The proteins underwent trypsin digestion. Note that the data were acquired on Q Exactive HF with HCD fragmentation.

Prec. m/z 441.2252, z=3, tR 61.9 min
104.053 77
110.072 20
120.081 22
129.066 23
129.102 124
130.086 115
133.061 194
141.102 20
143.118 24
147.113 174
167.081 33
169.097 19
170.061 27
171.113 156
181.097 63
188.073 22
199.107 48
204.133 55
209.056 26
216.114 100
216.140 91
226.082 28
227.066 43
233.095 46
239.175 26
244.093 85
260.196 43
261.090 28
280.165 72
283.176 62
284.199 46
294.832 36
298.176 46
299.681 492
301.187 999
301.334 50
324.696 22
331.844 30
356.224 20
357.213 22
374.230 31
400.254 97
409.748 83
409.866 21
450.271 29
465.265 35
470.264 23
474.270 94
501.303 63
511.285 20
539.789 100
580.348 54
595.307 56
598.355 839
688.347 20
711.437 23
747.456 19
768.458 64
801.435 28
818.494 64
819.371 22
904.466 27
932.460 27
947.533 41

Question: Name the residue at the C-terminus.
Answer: Lysine (K).

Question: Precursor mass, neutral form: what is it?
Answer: 1320.654 Da = 3 × (m/z − 1.00728).

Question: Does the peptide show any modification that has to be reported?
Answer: The answer is no.

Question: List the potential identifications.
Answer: DQMEAVRTMLK, almost certain

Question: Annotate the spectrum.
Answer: immonium M 104.053, y1-18 129.102, y1-17 130.086, y1 147.113, b2-18 226.082, b2-17 227.066, b2 244.093, y2 260.196, y5(2+) 324.696, y6(2+) 374.230, y7(2+) 409.748, y8-18(2+) 465.265, y8(2+) 474.270, y9(2+) 539.789, y10-17(2+) 595.307, y6 747.456, y7 818.494, y8 947.533
Another precursor seems to contribute: LGIPTVPGK [z=2] - b2 171.113, y2 204.133, y3 301.187, y4 400.254, y5 501.303, y6 598.355, y7 711.437, y8 768.458